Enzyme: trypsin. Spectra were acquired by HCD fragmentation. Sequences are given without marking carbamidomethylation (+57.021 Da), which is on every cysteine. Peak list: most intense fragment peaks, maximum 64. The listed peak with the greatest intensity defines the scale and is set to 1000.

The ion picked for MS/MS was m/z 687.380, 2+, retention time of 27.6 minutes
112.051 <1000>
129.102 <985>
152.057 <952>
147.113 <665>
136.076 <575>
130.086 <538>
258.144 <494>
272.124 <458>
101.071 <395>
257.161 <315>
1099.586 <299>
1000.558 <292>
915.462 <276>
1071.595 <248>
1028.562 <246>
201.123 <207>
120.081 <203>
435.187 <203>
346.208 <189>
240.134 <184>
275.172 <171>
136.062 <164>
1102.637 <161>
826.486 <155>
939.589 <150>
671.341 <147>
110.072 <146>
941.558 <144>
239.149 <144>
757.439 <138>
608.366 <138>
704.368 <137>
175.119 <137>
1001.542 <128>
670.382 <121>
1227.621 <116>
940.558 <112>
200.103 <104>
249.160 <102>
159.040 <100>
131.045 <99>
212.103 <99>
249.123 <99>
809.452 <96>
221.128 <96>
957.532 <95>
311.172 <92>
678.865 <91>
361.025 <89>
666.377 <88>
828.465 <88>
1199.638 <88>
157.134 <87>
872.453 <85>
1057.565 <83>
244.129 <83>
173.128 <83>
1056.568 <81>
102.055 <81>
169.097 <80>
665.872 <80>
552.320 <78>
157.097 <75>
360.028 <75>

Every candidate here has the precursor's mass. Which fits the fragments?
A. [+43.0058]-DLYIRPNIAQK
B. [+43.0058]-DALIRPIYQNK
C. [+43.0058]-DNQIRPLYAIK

A, [+43.0058]-DLYIRPNIAQK.

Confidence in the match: 0.99
Assignments: 101.071 is Q immonium | 129.102 is y1-H2O+ | 130.086 is y1-NH3+ | 131.045 is a1+ | 136.076 is Y immonium | 147.113 is y1+ | 159.040 is b1+ | 200.103 is int AQ | 212.103 is int PN | 244.129 is a2+ | 257.161 is y2-H2O+ | 258.144 is y2-NH3+ | 272.124 is b2+ | 275.172 is y2+ | 346.208 is y3+ | 435.187 is b3+ | 608.366 is y10++ | 670.382 is y6+ | 678.865 is p-NH3++ | 704.368 is b5+ | 809.452 is y7-NH3+ | 826.486 is y7+ | 915.462 is b7+ | 939.589 is y8+ | 1000.558 is a8+ | 1028.562 is b8+ | 1071.595 is a9+ | 1099.586 is b9+ | 1102.637 is y9+